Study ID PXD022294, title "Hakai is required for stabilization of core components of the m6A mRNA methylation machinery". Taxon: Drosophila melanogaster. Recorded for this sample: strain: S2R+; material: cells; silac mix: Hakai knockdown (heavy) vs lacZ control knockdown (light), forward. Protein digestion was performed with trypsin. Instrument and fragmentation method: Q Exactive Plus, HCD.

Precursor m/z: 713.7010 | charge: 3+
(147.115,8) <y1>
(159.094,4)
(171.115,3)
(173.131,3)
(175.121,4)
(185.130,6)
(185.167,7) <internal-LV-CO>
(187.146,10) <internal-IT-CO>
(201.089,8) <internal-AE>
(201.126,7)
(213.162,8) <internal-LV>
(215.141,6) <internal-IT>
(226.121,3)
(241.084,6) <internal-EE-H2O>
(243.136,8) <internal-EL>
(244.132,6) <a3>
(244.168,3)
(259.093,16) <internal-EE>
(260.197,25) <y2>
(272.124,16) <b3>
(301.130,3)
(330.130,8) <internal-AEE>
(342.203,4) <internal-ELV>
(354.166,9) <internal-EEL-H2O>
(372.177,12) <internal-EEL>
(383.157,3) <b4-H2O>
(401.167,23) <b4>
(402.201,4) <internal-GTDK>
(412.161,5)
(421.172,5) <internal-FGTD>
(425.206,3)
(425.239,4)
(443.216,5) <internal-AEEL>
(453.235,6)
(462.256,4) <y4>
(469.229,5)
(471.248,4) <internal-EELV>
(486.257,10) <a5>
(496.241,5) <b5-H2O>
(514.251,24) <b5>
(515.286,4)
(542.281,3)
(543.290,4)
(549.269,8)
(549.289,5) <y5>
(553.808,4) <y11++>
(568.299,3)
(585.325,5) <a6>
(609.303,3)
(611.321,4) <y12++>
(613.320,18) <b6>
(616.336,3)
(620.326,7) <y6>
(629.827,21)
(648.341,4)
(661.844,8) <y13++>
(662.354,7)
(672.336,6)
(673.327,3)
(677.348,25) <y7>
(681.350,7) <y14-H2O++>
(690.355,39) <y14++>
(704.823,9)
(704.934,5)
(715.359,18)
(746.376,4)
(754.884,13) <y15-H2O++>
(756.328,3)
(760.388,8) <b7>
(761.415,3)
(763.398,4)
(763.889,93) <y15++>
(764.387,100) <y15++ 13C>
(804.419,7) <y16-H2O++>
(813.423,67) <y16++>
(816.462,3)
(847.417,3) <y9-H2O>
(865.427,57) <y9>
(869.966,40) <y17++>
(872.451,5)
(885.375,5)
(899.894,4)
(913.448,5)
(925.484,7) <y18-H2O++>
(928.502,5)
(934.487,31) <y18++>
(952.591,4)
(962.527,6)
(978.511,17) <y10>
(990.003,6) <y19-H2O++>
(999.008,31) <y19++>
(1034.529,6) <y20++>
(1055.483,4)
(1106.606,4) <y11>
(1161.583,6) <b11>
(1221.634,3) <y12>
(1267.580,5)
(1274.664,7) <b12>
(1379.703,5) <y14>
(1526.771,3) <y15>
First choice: AAEELVFGTDKITSGASSDLK - near certain, 99%
Calculated monoisotopic mass: 2138.0743 Da
Precursor error: +3.2 ppm
Explained intensity: 80%
Bonds covered: 18 of 20
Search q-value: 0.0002
Protein match: ATP-dependent zinc metalloprotease YME1L (YME1L, F3YDF1)
Taxon: Drosophila melanogaster
Precursor neutral mass: 2138.081 Da
Residues the ladder does not order: T13-S14, S18-D19